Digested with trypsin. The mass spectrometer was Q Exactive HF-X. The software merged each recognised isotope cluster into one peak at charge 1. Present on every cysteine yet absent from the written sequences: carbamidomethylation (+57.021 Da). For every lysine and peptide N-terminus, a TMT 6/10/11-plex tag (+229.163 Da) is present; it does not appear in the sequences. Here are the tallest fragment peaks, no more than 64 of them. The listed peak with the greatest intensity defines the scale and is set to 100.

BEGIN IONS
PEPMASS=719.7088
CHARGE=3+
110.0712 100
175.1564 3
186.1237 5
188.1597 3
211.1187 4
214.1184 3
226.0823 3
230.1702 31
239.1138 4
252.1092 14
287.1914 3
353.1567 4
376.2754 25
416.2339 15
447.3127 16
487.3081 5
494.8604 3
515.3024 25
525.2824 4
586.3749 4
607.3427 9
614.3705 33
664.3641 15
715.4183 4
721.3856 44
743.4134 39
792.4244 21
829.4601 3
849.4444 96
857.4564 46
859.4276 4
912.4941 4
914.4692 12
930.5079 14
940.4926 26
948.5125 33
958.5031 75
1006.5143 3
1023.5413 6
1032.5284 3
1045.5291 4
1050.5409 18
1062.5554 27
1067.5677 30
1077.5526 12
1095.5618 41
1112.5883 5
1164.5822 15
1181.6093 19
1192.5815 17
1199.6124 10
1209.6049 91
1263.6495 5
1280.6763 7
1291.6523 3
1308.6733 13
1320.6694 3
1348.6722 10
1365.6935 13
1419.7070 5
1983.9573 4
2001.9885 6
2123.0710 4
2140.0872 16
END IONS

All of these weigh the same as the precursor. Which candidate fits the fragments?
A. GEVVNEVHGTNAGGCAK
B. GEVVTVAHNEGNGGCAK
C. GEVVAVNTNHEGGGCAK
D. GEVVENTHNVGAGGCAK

The peptide is GEVVENTHNVGAGGCAK (D).

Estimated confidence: 99%
Peak assignments:
110.0712	H immonium
186.1237	int(NV-28)
211.1187	int(TH-28)
214.1184	int(NV)
230.1702	whole tag
239.1138	int(TH)
252.1092	int(HN)
287.1914	b1
353.1567	int(NTH)
376.2754	y1
416.2339	b2
447.3127	y2
487.3081	a3
515.3024	b3
586.3749	a4
607.3427	y3
614.3705	b4
664.3641	y4
715.4183	a5
721.3856	y5
743.4134	b5
792.4244	y6
829.4601	a6
849.4444	y7
857.4564	b6
930.5079	a7
940.4926	b7-18
948.5125	y8
958.5031	b7
1045.5291	y9-17
1062.5554	y9
1067.5677	a8
1077.5526	b8-18
1095.5618	b8
1181.6093	a9
1192.5815	b9-17
1199.6124	y10
1209.6049	b9
1280.6763	a10
1291.6523	b10-17
1308.6733	b10
1348.6722	b11-17
1365.6935	b11
1419.7070	b12-17